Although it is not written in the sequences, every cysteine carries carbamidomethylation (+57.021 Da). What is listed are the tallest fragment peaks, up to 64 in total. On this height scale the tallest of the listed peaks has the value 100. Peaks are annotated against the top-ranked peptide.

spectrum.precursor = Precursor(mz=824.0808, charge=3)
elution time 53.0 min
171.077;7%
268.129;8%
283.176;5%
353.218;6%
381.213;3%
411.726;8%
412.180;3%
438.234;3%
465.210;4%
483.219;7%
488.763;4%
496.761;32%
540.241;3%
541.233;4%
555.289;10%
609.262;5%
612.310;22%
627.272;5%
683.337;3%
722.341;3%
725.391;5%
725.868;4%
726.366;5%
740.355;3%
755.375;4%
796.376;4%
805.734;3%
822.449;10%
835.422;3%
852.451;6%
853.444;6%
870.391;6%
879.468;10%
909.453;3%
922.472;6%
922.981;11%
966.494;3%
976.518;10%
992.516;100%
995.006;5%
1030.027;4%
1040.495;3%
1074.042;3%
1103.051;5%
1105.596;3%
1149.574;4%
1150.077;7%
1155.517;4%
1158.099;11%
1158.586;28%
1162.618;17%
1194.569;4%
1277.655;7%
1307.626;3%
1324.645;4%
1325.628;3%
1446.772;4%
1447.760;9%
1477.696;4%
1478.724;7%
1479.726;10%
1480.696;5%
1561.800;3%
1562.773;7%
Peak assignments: 171.077 (internal-P[Oxidation]G), 268.129 (b3), 283.176 (internal-PGK), 381.213 (internal-LP[Oxidation]GP), 411.726 (y8 2+), 412.180 (b5), 438.234 (internal-P[Oxidation]GPIG), 465.210 (b6-H2O), 483.219 (b6), 496.761 (y10 2+), 540.241 (b7), 555.289 (y5), 609.262 (b8-H2O), 612.310 (y6), 627.272 (b8), 725.391 (y7), 822.449 (y8), 879.468 (y9), 909.453 (b11), 922.472 (y19 2+), 922.981 (y19 2+ M+1), 992.516 (y10), 1030.027 (y22 2+), 1105.596 (y11), 1149.574 (y25-H2O 2+), 1150.077 (y25-NH3 2+), 1158.586 (y25 2+), 1162.618 (y12), 1194.569 (b14), 1446.772 (y15), 1478.724 (b17), 1479.726 (b17 M+1), 1561.800 (y16)
Best match: GPP[Oxidation]GSAGSPGKDGLNGLP[Oxidation]GPIGP[Oxidation]P[Oxidation]GPR
Probability: 35%
Next best: GPP[Oxidation]GSAGSPGKDGLNGLP[Oxidation]GPIGPP[Oxidation]GP[Oxidation]R (prob. 35%)
Neutral mass: 2469.221 Da

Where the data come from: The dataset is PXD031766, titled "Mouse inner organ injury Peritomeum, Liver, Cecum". Sample: Mus musculus. Sample details: strain: C57BL/6J; genotype: wild type; material: peritoneum; site: distant wound; treatment: surface matrix labeling with NHS-biotin and distant injury; time: 24 hours post injury; extract: streptavidin pulldown of biotin-labeled matrix. Protease: trypsin. Spectra were recorded on Q Exactive HF using HCD fragmentation.